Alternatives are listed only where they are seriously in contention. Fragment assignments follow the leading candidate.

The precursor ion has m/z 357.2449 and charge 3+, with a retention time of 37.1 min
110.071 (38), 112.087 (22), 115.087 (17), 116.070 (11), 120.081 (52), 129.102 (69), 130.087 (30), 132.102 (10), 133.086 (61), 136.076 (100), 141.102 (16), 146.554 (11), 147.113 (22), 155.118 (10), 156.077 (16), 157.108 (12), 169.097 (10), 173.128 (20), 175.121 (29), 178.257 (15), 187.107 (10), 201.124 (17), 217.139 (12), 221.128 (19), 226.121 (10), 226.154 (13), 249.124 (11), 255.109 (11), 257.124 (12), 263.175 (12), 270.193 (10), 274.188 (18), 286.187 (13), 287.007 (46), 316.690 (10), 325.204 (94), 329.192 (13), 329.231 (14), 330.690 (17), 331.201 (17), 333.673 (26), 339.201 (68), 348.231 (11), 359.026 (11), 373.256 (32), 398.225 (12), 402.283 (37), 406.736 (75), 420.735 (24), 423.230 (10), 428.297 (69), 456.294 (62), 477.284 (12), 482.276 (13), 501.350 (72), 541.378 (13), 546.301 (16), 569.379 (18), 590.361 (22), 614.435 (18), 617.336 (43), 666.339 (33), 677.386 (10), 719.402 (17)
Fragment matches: 501.350 [y4], 428.297 [a4], 129.102 [y1-H2O], 456.294 [b4], 402.283 [y3], 130.087 [y1-NH3], 112.087 [Imm-R-NH3], 147.113 [y1], 569.379 [b5], 614.435 [y5], 329.231 [a3], 286.187 [y2-NH3], 270.193 [b2]
Best match: RLSVIVVRK (prob. 99%)
Mods: none | Molecular formula: C48H92N16O11 | Mass error: -0.3 ppm | Matched intensity: 27% | Bond coverage: 5 of 8 | Observed mass: 1068.713 Da | Order not shown by the fragments: R1-L2, S3-V4, V7-R8

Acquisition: The sample material stems from Homo sapiens. Experimental condition: clinical group: acute myeloid leukemia; extract: HLA-bound peptides (immunoprecipitation). The spectra come from peptides that were not subjected to protease digestion. Tandem mass spectra were obtained by HCD.